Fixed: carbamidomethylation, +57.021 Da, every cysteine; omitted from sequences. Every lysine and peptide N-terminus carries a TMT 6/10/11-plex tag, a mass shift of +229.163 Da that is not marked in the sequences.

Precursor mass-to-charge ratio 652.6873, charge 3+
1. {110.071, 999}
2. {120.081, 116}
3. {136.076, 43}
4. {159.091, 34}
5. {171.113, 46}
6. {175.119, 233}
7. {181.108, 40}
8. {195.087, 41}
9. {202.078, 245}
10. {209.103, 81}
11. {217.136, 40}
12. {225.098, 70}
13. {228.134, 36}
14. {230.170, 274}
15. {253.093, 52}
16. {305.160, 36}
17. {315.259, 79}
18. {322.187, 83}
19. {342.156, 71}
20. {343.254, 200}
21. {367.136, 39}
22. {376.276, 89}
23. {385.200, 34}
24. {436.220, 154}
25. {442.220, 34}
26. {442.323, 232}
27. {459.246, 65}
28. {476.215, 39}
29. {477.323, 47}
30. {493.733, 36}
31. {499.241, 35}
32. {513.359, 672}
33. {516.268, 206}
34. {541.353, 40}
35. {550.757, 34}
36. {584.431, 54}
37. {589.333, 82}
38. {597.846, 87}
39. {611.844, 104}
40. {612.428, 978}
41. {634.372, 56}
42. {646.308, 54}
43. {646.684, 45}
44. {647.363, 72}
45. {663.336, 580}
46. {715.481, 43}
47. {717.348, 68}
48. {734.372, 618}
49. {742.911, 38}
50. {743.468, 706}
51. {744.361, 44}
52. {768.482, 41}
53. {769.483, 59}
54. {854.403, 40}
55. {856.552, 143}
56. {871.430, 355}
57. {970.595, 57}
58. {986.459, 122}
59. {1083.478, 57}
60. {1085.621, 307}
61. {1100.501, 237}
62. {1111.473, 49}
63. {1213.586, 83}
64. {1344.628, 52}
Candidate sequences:
- IVAVMINDHAFGHFR (0.99)
Mods: only the fixed ones
Formula: C87[13C]4H139N24[15N]O21S
Precursor error: -0.1 ppm
Intensity explained: 89%
Residues the ladder does not order: none
Fragment matches:
- immonium H, 110.071
- immonium F, 120.081
- internal-VA, 171.113
- y1, 175.119
- internal-HA-CO, 181.108
- internal-GH, 195.087
- internal-HA, 209.103
- internal-DH-CO, 225.098
- internal-IN, 228.134
- intact tag, 230.170
- internal-DH, 253.093
- y2-NH3, 305.160
- a1, 315.259
- y2, 322.187
- internal-FGH, 342.156
- b1, 343.254
- internal-NDH, 367.136
- y7++, 436.220
- y3-NH3, 442.220
- b2, 442.323
- y3, 459.246
- y8++, 493.733
- y4-NH3, 499.241
- b3, 513.359
- y4, 516.268
- y9++, 550.757
- a4, 584.431
- b9++, 611.844
- b4, 612.428
- y5-NH3, 646.308
- precursor-H2O+++, 646.684
- b10++, 647.363
- y5, 663.336
- y6-NH3, 717.348
- y6, 734.372
- b5, 743.468
- y7-NH3, 854.403
- b6, 856.552
- y7, 871.430
- b7, 970.595
- y8, 986.459
- y9-NH3, 1083.478
- b8, 1085.621
- y9, 1100.501
- y10, 1213.586
- y11, 1344.628

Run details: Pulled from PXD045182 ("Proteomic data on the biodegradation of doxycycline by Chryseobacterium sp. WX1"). The sample is from Chryseobacterium sp. P567. Sample conditions: strain: WX1; material: cells; time: 24 h; medium: doxycycline degradation medium. Digested with trypsin. MS/MS on Orbitrap Exploris 480, fragmentation by HCD.